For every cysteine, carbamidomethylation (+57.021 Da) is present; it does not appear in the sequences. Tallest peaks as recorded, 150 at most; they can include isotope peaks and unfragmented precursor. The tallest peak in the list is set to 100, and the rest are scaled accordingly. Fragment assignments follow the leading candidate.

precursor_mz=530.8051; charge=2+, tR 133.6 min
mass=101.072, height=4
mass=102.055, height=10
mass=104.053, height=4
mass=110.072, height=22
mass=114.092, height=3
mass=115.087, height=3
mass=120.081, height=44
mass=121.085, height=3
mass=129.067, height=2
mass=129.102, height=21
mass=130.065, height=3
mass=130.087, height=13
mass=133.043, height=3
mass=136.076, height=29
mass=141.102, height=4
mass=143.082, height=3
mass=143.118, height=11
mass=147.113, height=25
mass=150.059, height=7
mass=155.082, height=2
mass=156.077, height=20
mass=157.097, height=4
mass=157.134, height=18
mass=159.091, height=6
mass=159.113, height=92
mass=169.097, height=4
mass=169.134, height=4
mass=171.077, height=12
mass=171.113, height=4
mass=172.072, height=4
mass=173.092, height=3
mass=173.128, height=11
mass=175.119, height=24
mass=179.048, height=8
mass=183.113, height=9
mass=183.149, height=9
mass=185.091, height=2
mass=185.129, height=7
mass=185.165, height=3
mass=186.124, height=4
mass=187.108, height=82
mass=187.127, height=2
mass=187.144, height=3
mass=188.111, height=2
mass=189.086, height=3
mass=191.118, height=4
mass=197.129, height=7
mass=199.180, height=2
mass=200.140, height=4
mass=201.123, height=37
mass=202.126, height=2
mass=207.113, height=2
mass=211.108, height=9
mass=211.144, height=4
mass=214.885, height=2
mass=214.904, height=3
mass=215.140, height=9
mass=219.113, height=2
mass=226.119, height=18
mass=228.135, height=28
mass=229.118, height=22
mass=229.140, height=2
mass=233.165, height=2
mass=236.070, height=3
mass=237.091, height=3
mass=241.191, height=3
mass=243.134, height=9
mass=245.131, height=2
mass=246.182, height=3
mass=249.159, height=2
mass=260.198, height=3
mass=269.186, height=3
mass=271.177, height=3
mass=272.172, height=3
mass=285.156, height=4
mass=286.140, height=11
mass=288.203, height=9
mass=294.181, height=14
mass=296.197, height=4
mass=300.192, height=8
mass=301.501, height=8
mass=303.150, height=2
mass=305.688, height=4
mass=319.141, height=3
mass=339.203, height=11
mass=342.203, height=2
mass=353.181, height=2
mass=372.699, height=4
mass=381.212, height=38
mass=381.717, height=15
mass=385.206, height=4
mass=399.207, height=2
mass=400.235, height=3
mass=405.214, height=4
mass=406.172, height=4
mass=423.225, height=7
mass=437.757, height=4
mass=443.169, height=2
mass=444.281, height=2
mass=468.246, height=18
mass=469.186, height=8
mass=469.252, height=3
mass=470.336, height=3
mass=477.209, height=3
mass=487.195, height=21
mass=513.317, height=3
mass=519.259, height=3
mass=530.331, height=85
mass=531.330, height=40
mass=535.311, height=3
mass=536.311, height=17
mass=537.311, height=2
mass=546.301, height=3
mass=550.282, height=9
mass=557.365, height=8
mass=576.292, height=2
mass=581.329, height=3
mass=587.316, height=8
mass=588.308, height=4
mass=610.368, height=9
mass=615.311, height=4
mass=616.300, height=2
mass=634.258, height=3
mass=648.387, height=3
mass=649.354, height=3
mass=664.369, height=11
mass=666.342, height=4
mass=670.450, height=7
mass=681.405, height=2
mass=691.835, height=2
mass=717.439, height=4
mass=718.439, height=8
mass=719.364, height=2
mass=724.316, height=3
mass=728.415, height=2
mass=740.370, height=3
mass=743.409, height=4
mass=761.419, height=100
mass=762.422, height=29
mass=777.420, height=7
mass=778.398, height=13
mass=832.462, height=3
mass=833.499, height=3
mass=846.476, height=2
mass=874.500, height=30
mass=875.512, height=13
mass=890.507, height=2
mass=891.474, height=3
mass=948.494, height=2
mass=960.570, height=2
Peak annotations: 761.419 y6, 159.113 a2, 187.108 b2, 120.081 imm(F), 381.212 y6++, 874.500 y7, 762.422 y6 13C, 147.113 y1, 129.102 y1-H2O, 468.246 int. PQLE, 226.119 int. PQ, 536.311 y4, 381.717 y6++ 13C, 294.181 y2, 130.087 y1-NH3, 875.512 y7 13C, 339.203 int. LPQ, 664.369 y5, 102.055 imm(E), 243.134 int. LE, 215.140 int. LE-CO, 183.149 int. LP-CO, 300.192 b3, 423.225 y3, 405.214 y3-H2O, 615.311 int. PQLEF, 169.097 b2-H2O, 101.072 imm(Q), 437.757 y7++, 743.409 y6-H2O, 372.699 y6-NH3++, 211.144 int. LP, 469.252 int. PQLE 13C, 121.085 imm(F) 13C, 537.311 y4 13C, 188.111 b2 13C
Rank 1: SVLPQLEFK
Confidence in the match: near certain
Mods: none
Formula: C50H81N11O14
Theoretical neutral mass: 1059.5964 Da
Precursor error: -0.8 ppm
Bonds covered: 7 of 8
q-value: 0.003

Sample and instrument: The proteins underwent trypsin digestion. Spectra from Q Exactive, fragmentation method HCD.